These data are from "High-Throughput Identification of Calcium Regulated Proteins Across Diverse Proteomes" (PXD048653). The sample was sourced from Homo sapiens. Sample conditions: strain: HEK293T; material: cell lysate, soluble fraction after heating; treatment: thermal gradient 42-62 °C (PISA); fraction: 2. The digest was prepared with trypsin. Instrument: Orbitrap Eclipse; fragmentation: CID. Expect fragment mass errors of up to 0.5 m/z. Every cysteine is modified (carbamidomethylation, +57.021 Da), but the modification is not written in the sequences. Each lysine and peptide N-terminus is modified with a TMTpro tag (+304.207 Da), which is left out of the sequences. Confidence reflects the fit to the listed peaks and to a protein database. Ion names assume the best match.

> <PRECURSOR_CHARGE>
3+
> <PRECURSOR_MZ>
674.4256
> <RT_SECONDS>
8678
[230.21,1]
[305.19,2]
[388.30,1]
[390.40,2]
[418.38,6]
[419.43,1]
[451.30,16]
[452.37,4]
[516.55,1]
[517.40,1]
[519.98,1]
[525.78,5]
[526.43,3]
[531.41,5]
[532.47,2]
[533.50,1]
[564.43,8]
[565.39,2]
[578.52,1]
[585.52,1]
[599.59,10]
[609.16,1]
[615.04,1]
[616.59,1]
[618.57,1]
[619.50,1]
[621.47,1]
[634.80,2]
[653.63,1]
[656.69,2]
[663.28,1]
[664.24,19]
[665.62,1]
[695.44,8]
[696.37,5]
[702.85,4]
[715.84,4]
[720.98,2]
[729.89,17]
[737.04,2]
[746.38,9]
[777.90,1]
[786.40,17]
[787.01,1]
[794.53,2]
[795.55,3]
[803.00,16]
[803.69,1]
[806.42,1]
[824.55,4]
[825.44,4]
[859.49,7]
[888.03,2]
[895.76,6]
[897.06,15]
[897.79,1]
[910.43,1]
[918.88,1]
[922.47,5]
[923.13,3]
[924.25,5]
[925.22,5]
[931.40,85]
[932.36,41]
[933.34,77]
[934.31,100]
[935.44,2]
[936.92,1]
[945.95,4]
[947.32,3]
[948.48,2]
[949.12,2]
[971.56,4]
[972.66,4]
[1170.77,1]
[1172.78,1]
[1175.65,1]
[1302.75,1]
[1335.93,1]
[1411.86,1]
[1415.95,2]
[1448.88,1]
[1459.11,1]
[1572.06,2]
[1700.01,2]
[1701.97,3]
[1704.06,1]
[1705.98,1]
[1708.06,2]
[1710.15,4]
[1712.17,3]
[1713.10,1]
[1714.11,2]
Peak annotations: 451.30 = y1 +K, 564.43 = y2 +I, 695.44 = y3 +M, 824.55 = y4 +E, 971.56 = y5 +F, 746.38 = y7^2+ +SK, 418.38 = b1 +L, 531.41 = b2 +L, 525.78 = b4^2+ +SK, 599.59 = b5^2+ +F, 664.24 = b6^2+ +E, 729.89 = b7^2+ +M, 786.40 = b8^2+ +I, 737.04 = y7-H2O^2+, 390.40 = a1, 419.43 = b1 iso1, 452.37 = y1 iso1, 532.47 = b2 iso1, 565.39 = y2 iso1
Putative IDs:
1) LLSKFEMIK - confident, 99%
Modified residues: only the fixed ones; Molecular formula: C76[13C]21H164N14[15N]6O22S; Monoisotopic mass: 2020.2576 Da; Precursor mass error: -1.3 ppm; Share of listed intensity explained: 23%; Backbone bonds with an ion: 7 of 8; Observed mass: 2020.255 Da